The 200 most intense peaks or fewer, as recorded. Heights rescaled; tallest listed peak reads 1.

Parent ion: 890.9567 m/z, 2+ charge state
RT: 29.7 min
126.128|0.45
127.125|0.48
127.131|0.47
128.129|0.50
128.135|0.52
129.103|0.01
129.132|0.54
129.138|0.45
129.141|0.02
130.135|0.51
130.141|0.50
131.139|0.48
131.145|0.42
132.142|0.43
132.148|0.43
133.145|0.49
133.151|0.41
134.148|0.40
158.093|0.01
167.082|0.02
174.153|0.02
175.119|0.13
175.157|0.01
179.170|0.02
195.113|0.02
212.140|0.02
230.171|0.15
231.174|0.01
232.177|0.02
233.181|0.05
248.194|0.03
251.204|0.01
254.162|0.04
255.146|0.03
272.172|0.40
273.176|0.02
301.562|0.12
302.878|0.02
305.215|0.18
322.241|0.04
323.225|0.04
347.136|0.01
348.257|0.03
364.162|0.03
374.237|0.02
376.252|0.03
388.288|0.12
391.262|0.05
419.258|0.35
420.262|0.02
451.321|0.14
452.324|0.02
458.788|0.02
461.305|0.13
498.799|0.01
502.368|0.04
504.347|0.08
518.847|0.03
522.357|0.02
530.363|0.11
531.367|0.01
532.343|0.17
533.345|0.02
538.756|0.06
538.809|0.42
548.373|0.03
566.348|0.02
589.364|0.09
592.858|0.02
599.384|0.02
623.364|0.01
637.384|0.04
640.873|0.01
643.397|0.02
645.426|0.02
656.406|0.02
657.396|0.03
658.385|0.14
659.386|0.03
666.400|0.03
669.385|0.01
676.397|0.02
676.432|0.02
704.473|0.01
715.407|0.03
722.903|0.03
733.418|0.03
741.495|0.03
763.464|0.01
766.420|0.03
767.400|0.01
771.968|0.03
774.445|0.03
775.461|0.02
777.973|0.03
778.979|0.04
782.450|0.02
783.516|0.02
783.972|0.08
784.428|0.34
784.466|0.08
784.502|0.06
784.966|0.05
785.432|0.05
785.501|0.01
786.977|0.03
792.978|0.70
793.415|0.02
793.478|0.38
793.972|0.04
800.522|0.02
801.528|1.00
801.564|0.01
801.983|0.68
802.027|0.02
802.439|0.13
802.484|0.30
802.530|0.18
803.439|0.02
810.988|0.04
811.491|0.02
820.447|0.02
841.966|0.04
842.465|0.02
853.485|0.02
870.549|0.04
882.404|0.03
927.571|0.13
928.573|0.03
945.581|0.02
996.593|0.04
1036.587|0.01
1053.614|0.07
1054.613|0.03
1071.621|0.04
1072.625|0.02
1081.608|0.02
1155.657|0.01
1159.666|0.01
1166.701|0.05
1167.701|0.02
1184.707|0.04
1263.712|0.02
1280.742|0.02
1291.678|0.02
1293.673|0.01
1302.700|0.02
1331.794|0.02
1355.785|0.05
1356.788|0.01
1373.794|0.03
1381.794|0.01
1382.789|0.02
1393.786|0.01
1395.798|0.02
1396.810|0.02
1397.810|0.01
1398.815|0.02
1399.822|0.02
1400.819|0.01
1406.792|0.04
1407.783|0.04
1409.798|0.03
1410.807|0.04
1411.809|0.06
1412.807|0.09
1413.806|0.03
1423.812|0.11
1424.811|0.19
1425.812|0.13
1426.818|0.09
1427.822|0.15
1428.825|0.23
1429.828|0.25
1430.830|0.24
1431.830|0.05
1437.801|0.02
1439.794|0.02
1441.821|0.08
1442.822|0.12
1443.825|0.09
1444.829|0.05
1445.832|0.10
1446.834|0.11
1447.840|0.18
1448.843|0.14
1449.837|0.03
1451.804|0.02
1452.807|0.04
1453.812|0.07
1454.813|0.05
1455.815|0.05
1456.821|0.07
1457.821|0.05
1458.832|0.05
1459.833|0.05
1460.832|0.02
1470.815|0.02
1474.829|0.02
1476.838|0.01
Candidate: (tmtpro)-NLGS(ph)GS(ph)PK(tmtpro)PR
Confidence: almost certain
Modified residues: a TMTpro tag on the N-terminus, phosphorylation on S4, phosphorylation on S6 and a TMTpro tag on K8; Elemental formula: C58[13C]14H125N17[15N]4O26P2; Theoretical neutral mass: 1779.8931 Da; Precursor mass error: +3.2 ppm; Explained intensity: 52%; Bonds covered: 7 of 9; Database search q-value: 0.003; Source protein: Dihydropyrimidinase-related protein 2 (Dpysl2, A0AAQ4VMY7); Organism: Mus musculus; Observed mass: 1779.899 Da
Annotation: y1 at 175.119 | y2 at 272.172 | y3 at 704.473 | y4 at 801.528 | b1 at 419.258 | b2 at 532.343 | b3 at 589.364 | y1-NH3 at 158.093 | y2-H2O at 254.162 | y2-NH3 at 255.146 | y4-H2O at 783.516 | y4-NH3 at 784.502 | y5-H3PO4 at 870.549 | y6-H3PO4 at 927.571 | b4-H3PO4 at 658.385 | b5-H3PO4 at 715.407 | b6-H3PO4 at 882.404 | a1 at 391.262 | a2 at 504.347 | precursor-H3PO4++ at 841.966 | cleaved tag at 305.215 | tag reporter at 126.128 | tag reporter at 127.125 | tag reporter at 127.131 | tag reporter at 128.129 | tag reporter at 128.135 | tag reporter at 129.132 | tag reporter at 129.138 | tag reporter at 129.141 | tag reporter at 130.135 | tag reporter at 130.141 | tag reporter at 131.139 | tag reporter at 131.145 | tag reporter at 132.142 | tag reporter at 132.148 | tag reporter at 133.145 | tag reporter at 133.151 | tag reporter at 134.148 | y2 iso1 at 273.176 | b1 iso1 at 420.262 | b2 iso1 at 533.345 | b4-H3PO4 iso1 at 659.386 | y4-NH3 iso1 at 785.501 | precursor-H3PO4++ iso1 at 842.465 | y6-H3PO4 iso1 at 928.573

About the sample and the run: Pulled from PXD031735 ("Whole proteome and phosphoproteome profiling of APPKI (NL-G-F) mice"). Sample: Mus musculus. Sample details: material: brain. Enzyme: trypsin. How were the spectra acquired? On Q Exactive HF, using HCD.